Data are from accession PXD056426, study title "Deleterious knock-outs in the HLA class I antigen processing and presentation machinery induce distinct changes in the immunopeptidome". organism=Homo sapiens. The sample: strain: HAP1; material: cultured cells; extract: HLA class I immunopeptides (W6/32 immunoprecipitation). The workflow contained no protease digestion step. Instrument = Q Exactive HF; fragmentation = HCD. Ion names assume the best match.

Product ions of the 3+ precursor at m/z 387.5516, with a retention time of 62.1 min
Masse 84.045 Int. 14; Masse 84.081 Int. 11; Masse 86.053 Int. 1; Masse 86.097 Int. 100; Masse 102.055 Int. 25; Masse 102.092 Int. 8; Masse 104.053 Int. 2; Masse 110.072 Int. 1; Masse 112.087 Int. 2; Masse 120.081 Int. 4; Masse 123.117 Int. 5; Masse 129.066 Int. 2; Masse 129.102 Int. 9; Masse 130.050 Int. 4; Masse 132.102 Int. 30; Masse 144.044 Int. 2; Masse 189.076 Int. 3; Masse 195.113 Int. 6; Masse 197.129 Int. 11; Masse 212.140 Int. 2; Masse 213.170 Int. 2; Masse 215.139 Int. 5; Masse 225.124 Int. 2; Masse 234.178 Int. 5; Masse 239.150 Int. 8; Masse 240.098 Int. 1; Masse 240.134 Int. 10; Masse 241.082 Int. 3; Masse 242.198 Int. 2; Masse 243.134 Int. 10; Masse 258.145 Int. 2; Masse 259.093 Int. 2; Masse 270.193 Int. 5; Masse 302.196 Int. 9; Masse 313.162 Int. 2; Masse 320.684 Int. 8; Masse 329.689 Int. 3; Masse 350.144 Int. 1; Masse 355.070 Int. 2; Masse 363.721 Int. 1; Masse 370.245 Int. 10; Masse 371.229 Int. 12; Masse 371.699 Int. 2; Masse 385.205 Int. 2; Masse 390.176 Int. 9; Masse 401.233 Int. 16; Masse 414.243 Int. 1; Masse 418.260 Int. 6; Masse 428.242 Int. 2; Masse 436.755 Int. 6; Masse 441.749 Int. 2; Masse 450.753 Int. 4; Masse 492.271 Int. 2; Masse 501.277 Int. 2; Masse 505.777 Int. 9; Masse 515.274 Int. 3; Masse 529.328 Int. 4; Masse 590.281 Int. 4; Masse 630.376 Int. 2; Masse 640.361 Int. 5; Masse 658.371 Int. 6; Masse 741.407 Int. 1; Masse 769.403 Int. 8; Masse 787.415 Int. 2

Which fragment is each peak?
- y1 +I, 132.102
- b2 +RL, 270.193
- b3 +M, 401.233
- b4 +K, 529.328
- b5 +E, 658.371
- b5(2+), 329.689
- b7(2+) +LE, 450.753
- b8(2+) +E, 515.274
- y2-H2O, 243.134
- y6-H2O(2+), 371.699
- b5-H2O, 640.361
- b5-H2O(2+), 320.684
- b7-H2O(2+), 441.749
- a2, 242.198
- a5, 630.376
- int. KE-H2O, 240.134
- int. EE-H2O, 241.082
- int. KE, 258.145
- int. EE, 259.093
- int. KEL, 371.229
- immonium E-H2O, 84.045
- immonium K-NH3, 84.081
- immonium L/I, 86.097
- immonium E, 102.055
- immonium M, 104.053
- immonium R-NH3, 112.087

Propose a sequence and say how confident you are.
RLMKELEEI
Confidence: 0.98